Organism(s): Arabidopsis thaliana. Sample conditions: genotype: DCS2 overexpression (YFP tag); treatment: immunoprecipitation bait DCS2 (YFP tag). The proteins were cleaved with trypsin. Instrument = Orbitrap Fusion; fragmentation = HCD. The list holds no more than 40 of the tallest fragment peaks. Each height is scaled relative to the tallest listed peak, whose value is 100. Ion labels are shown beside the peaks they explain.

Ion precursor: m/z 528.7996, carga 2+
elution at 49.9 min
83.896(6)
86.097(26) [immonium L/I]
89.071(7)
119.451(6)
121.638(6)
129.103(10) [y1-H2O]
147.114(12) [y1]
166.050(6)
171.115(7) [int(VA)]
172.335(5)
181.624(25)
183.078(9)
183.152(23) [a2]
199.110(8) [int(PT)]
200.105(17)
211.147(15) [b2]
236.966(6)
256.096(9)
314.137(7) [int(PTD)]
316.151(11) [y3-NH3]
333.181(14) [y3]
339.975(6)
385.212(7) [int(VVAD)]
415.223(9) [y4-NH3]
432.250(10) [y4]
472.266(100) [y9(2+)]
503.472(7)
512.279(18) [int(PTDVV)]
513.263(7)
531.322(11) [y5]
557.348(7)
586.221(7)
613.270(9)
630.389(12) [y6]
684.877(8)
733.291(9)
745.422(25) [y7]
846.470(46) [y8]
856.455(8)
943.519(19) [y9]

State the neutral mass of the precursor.
That works out to 1055.585 Da: (m/z − 1.00728) × 2.

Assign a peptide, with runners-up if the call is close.
- LPTDVVVADK | 99%

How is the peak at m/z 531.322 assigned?
The ion at m/z 531.322 is y5, corresponding to the last 5 residues (VVADK), charge 1+.

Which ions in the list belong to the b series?
b2.